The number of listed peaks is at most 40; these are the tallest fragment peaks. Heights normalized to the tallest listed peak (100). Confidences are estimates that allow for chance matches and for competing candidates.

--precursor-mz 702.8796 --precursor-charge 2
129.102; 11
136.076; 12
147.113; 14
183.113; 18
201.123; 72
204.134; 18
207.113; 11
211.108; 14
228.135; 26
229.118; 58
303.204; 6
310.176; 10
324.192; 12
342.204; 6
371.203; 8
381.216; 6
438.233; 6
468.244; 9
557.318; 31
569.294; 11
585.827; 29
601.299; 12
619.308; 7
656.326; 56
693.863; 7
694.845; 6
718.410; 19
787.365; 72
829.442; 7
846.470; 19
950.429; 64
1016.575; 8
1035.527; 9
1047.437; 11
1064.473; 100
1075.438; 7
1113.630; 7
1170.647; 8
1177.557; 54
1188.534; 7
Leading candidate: AYGPGLQSSGLAVGK - 99%
Modifications: none | Error: +2.7 ppm | Explained intensity: 26% | Order not shown by the fragments: A1-Y2, G5-L6, S8-A12
Fragment matches:
y1-H2O+ 129.10
immonium Y 136.08
y1+ 147.11
y2+ 204.13
a2+ 207.11
int AVG 228.14
y3+ 303.20
y12++ 557.32
y13++ 585.83
y8+ 718.41
y9-NH3+ 829.44
y9+ 846.47
y11+ 1016.58
y12+ 1113.63
y13+ 1170.65

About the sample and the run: The sample was obtained from Scophthalmus maximus. The sample: material: liver lipid droplets; time: 48 hours post-injection; treatment: PBS injection (control). Proteolysis: trypsin. The spectra come from Q Exactive HF, and fragmentation was by HCD.